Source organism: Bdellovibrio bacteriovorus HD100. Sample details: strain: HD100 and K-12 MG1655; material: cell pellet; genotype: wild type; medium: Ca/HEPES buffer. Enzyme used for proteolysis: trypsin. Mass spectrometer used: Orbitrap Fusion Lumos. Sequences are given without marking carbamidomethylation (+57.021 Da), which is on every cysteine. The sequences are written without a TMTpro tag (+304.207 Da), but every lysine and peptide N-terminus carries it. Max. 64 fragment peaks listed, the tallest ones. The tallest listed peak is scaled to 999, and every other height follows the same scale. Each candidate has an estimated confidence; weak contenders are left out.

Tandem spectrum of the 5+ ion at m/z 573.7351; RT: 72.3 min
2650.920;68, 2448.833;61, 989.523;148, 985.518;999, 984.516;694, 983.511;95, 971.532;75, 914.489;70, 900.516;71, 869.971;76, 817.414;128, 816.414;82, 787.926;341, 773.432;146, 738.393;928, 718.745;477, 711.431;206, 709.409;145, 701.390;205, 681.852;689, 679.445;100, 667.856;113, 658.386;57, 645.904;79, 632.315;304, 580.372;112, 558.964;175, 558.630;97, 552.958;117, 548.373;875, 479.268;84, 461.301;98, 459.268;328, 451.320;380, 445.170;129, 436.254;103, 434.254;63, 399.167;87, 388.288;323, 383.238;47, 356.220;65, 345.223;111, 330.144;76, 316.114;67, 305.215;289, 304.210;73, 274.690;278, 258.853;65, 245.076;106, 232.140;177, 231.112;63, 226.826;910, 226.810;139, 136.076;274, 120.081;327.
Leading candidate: FNEPERGEVIVFKYPK
Confidence: 0.90
Molecular formula: C116[13C]21H213N25[15N]6O34 | Theoretical neutral mass: 2863.6418 Da | Precursor error: -0.9 ppm | Explained intensity: 45% | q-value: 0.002 | Species: Bdellovibrio bacteriovorus | Order not shown by the fragments: F1-E8, F12-K13
Annotation: [(120.081, "Imm-F"), (136.076, "Imm-Y"), (274.690, "y2++"), (305.215, "whole tag"), (356.220, "y3++"), (451.320, "y1+"), (548.373, "y2+"), (632.315, "b8++"), (645.904, "y5++"), (679.445, "VFK internal"), (681.852, "b9++"), (711.431, "y3+"), (718.745, "b13+++"), (738.393, "b10++"), (787.926, "b11++")]